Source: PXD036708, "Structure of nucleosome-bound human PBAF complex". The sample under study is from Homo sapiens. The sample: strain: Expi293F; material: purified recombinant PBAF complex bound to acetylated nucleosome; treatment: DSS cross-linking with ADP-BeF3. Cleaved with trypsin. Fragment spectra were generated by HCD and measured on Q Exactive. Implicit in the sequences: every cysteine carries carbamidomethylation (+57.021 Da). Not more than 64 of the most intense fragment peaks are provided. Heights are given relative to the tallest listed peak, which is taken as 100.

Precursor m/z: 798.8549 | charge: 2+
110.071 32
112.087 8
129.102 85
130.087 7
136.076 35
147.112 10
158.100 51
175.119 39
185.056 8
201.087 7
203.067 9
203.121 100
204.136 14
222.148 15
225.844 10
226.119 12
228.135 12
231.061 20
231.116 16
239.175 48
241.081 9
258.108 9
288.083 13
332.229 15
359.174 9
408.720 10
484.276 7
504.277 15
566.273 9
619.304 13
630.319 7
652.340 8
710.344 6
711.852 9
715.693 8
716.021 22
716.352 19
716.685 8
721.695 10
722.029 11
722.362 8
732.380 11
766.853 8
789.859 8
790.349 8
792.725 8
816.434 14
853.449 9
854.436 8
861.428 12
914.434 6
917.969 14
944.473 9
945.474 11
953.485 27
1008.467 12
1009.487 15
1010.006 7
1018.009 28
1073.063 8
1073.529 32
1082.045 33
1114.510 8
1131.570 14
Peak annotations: 147.112 y1 +K; 204.136 y2 +G; 332.229 y3 +K; 504.277 y5 +GD; 619.304 y6 +D; 732.380 y7 +I; 861.428 y8 +E; 1008.467 y9 +M[Oxidation]; 231.061 b2 +DD; 288.083 b3 +G; 129.102 y1-H2O; 130.087 y1-NH3; 944.473 y9-CH4SO; 203.067 a2; 766.853 p-CH4SO++; 790.349 p-NH3++; 945.474 y9-CH4SO isotope
Hits:
#1 DDGSTLM[Oxidation]EIDGDKGK: 99%
Matched intensity: 25%
Bond coverage: 10 of 14
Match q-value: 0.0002
Protein match: Actin-like protein 6A (ACTL6A, O96019)
Location: 48-62
Organism: Homo sapiens
Neutral mass: 1595.695 Da
Order not fixed by the main ion series: S4-L6, G11-D12